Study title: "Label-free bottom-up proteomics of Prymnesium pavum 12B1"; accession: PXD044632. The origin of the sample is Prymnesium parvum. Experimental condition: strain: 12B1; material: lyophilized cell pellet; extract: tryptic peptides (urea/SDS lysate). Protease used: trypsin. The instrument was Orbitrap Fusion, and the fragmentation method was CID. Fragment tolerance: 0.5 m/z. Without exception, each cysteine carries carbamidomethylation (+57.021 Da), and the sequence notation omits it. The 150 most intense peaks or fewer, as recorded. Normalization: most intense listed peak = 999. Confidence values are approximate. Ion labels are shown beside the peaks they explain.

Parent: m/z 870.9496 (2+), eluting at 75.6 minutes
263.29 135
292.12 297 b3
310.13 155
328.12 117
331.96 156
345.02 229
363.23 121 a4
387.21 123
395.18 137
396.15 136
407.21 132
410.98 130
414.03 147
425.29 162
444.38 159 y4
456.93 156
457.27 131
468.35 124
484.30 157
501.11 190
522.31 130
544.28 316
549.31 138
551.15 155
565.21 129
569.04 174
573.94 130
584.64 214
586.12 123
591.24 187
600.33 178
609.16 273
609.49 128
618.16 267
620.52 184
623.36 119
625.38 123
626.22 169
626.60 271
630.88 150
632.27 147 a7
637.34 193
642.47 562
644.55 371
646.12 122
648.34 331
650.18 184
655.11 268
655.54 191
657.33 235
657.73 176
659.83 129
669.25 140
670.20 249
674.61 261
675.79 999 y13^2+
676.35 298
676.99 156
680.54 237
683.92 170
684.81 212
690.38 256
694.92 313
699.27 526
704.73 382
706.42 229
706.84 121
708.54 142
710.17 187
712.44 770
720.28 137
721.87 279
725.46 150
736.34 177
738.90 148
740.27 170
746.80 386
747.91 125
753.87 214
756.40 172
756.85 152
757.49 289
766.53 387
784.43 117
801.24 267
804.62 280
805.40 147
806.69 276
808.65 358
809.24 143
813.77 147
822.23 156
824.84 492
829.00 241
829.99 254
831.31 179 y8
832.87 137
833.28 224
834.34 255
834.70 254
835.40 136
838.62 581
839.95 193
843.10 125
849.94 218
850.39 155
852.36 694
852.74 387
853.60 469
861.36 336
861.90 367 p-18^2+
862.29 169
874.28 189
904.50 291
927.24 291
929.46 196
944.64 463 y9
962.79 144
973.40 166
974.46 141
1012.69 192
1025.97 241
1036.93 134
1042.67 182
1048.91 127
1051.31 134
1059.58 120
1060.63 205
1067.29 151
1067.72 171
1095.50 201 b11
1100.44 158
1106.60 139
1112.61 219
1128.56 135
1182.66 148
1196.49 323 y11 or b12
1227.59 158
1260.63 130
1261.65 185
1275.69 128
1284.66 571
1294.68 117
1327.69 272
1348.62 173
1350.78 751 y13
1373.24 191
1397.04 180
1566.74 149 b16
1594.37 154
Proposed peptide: SFGVPGDHLGQTTVGIR
Estimated probability: 0.98
Modifications: none; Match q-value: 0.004; Protein match: Aldehyde dehydrogenase domain-containing protein (AB1Y20_010125, A0AB34K401); Location: 162-178